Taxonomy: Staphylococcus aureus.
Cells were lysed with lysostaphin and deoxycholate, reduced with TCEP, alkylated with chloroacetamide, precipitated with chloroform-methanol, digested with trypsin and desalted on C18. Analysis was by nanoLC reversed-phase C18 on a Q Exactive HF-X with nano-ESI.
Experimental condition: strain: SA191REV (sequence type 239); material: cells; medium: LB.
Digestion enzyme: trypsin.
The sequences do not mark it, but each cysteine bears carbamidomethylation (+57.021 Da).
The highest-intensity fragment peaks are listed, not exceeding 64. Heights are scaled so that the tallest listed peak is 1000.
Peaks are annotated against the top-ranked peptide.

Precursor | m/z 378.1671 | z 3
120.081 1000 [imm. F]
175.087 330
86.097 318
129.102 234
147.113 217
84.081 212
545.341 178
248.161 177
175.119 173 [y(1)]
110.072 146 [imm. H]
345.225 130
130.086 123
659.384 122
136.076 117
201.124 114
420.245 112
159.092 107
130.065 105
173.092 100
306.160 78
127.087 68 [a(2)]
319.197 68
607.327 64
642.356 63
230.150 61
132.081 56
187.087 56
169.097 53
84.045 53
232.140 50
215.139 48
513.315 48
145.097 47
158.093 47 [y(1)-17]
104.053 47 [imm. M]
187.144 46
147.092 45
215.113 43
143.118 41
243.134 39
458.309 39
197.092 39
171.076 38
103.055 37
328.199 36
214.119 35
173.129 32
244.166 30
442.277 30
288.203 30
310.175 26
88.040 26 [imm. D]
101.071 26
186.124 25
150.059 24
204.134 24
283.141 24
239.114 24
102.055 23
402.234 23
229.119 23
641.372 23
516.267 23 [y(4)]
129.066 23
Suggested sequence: GPDMTDFGHR - 60%